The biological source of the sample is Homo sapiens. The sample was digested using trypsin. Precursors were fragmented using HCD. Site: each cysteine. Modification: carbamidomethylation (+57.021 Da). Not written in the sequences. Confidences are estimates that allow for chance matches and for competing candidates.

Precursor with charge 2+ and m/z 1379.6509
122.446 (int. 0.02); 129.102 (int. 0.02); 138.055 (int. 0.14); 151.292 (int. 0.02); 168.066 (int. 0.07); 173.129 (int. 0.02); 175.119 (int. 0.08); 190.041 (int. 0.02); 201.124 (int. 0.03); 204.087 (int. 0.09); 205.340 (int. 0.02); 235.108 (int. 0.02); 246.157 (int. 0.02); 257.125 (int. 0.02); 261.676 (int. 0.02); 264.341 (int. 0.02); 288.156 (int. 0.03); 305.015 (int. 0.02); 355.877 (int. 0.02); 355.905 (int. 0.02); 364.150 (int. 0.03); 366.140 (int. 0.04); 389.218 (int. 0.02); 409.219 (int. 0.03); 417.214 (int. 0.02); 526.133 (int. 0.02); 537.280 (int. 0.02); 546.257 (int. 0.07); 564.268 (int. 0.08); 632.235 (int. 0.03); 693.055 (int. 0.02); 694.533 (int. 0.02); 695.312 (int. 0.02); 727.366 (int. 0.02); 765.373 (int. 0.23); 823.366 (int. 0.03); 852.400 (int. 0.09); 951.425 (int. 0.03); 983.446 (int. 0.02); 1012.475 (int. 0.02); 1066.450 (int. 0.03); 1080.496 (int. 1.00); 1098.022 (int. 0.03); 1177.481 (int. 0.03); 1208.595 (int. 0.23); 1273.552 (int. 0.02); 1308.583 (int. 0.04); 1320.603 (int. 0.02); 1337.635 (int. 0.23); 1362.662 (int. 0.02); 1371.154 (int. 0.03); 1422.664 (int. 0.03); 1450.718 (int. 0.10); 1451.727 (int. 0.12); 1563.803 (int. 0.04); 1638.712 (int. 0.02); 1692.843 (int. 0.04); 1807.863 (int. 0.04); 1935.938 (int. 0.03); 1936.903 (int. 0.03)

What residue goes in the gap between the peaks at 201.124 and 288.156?
The gap is 87.032, which matches serine (S), residue mass 87.032.

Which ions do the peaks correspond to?
175.119 -> y1 +R, 246.157 -> y2 +A, 409.219 -> y3 +Y, 537.280 -> y4 +Q, 765.373 -> y6 +PM, 852.400 -> y7 +S, 983.446 -> y8 +M, 1080.496 -> y9 +P, 1208.595 -> y10 +K, 1337.635 -> y11 +E, 1450.718 -> y12 +I, 1563.803 -> y13 +L, 1692.843 -> y14 +E, 1807.863 -> y15 +D, 1935.938 -> y16 +Q, 1098.022 -> y18^2+ +MQ, 201.124 -> b2 +SL, 288.156 -> b3 +S, 564.268 -> b5 +FE, 695.312 -> b6 +M, 823.366 -> b7 +Q, 951.425 -> b8 +Q, 1066.450 -> b9 +D, 1308.583 -> b11 +EL, 1320.603 -> y11-NH3, 417.214 -> b4-H2O, 546.257 -> b5-H2O, 1177.481 -> b10-H2O, 173.129 -> a2, 235.108 -> internal-SF, 257.125 -> internal-QQ, 364.150 -> internal-SFE, 1451.727 -> y12 13C

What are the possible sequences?
SLSFEMQQDELIEKPMSPMQYAR - firm